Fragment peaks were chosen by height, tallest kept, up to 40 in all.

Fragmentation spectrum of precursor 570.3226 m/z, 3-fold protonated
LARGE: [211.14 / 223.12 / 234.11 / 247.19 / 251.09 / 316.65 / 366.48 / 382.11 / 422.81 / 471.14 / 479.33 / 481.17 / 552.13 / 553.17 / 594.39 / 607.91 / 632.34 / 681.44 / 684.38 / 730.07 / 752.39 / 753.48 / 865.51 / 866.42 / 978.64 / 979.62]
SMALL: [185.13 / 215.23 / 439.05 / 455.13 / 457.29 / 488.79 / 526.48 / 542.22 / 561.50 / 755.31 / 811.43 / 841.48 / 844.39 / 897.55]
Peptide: IHPFHVLIALETYR
P(correct): 0.99
Next best: none
PTMs: none
Calculated monoisotopic mass: 1707.9461 Da
Explained intensity: 61%
Backbone bonds with an ion: 6 of 13
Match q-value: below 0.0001
From protein: RNA-binding protein Ro60 (RO60, O08848)
Taxon: Mus musculus
Measured neutral mass: 1707.946 Da
Order taken from the database: I1-H2, P3-F4, A9-R14
Identified fragments: y7 (865.51), b2 (251.09), y12^2 (730.07), y6 (752.39), b6^2 (366.48), y8 (978.64), b7^2 (422.81), y5 or y11^2 (681.44), b5 (632.34), b8^2 (479.33), b5^2 (316.65), y10^2 (607.91), a2 (223.12), y6 13C (753.48), y7 13C (866.42), y8 13C (979.62), b7 (844.39)

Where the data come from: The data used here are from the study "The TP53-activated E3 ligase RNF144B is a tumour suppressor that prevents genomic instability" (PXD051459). The sample under study is from Mus musculus. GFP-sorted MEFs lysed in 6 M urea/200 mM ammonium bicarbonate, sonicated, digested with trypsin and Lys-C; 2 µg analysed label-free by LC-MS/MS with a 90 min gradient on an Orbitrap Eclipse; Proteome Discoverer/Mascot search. The sample: material: oncogene-expressing (E1A, HRas G12V) mouse embryonic fibroblasts; genotype: Rnf144b knockdown (shRNA); medium: DMEM with 10% FBS. Cleavage enzyme: trypsin. Instrument = Orbitrap Eclipse; fragmentation = HCD. Fragment m/z values are accurate only to about 0.5.